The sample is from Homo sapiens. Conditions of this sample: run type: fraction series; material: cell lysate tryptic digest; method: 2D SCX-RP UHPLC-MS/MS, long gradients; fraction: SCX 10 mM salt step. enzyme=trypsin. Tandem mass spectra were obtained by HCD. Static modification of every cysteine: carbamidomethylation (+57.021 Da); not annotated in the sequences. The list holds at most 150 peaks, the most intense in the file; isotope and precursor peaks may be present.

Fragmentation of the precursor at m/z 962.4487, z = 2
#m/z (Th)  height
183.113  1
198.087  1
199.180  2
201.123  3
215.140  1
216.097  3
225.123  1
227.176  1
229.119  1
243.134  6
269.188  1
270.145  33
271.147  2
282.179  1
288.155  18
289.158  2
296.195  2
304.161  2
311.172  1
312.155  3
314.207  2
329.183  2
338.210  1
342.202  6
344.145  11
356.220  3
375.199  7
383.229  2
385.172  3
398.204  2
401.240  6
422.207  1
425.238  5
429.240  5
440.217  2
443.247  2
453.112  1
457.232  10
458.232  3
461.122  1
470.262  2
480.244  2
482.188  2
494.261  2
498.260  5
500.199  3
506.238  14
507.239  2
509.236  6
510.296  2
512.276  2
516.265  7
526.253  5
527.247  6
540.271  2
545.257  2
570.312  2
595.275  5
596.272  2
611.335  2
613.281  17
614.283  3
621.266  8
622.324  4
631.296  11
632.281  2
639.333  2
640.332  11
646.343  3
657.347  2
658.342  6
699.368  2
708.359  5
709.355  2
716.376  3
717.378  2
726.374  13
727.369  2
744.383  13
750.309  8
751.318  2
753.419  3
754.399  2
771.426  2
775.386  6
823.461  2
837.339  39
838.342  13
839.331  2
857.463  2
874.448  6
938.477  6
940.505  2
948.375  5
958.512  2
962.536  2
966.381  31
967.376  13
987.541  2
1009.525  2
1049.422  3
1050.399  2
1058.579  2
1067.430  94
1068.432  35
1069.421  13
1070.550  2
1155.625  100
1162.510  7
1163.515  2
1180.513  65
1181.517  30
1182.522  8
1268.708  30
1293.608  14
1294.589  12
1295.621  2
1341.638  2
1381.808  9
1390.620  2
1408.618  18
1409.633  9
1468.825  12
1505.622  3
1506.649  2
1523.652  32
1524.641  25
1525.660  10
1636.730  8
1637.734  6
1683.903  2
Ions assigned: 183.113 (internal SL-H2O), 199.180 (internal LL-CO), 201.123 (internal SL), 215.140 (internal LT), 227.176 (internal LL), 229.119 (internal LD), 270.145 (b3-H2O), 271.147 (b3-H2O M+1), 288.155 (b3), 289.158 (b3 M+1), 296.195 (internal SLL-H2O), 304.161 (y2), 314.207 (internal SLL), 342.202 (internal LLD), 344.145 (internal LDD), 375.199 (y3), 383.229 (b4-H2O), 401.240 (b4), 443.247 (internal DLLT), 457.232 (internal LLDD), 458.232 (internal LLDD M+1), 498.260 (b5-H2O), 506.238 (y4), 507.239 (y4 M+1), 516.265 (b5), 613.281 (b6-H2O), 614.283 (b6-H2O M+1), 621.266 (y5), 631.296 (b6), 726.374 (b7-H2O), 744.383 (b7), 750.309 (y6), 751.318 (y6 M+1), 837.339 (y7), 838.342 (y7 M+1), 857.463 (b8), 940.505 (b9-H2O), 948.375 (y8-H2O), 958.512 (b9), 966.381 (y8), 967.376 (y8 M+1), 1049.422 (y9-H2O), 1050.399 (y9-NH3), 1067.430 (y9), 1068.432 (y9 M+1), 1162.510 (y10-H2O), 1163.515 (y10-H2O M+1), 1180.513 (y10), 1181.517 (y10 M+1), 1182.522 (y10 M+2), 1293.608 (y11), 1390.620 (y12-H2O), 1408.618 (y12), 1409.633 (y12 M+1), 1523.652 (y13), 1636.730 (y14), 1637.734 (y14 M+1)
Possible peptides: {"SSLLDDLLTESEDMAQ[Deamidated]R": "99%"}
Molecular formula: C78H130N20O34S; Mass error: +2.6 ppm; Share of listed intensity explained: 63%; Bonds covered: 13 of 16; Protein match: Dynamin-1-like protein (DNM1L, O00429); Taxon: Homo sapiens; Precursor neutral mass: 1922.883 Da; Residues whose order the peaks leave open: S1-L3, Q16-R17